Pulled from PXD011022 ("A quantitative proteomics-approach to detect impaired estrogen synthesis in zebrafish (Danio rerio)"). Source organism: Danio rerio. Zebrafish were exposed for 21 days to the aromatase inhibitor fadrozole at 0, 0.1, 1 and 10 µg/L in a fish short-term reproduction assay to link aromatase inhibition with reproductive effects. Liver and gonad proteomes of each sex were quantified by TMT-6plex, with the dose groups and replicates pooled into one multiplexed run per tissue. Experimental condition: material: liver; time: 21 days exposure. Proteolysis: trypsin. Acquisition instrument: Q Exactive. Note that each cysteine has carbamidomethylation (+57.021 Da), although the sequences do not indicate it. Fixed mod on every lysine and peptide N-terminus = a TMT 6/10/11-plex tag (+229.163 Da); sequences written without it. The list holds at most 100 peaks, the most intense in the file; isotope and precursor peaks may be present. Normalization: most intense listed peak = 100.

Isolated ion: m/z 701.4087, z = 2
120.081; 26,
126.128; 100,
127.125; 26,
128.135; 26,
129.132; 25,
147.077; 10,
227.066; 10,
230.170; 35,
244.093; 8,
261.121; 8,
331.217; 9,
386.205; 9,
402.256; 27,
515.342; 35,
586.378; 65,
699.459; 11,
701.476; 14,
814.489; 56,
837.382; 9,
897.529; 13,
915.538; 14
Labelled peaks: 126.128 (tag reporter), 586.378 (b4), 814.489 (b6), 515.342 (b3), 230.170 (tag ion), 402.256 (b2), 127.125 (tag reporter), 128.135 (tag reporter), 129.132 (tag reporter), 915.538 (b7), 897.529 (b7-H2O), 699.459 (b5), 147.077 (y1), 331.217 (b1), 261.121 (y2), 244.093 (y2-NH3)
Top hit: TAIAIDTIINQ
Estimated confidence: firm, 99%
Mods: only the fixed ones
Chemical formula: C59[13C]4H109N14[15N]O20
Monoisotopic mass: 1400.8078 Da
Mass error: -3.5 ppm
Matched intensity: 87%
Bond coverage: 9 of 10
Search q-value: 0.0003
Taxon: Danio rerio
Measured neutral mass: 1400.803 Da
Termini: one end was not made by the enzyme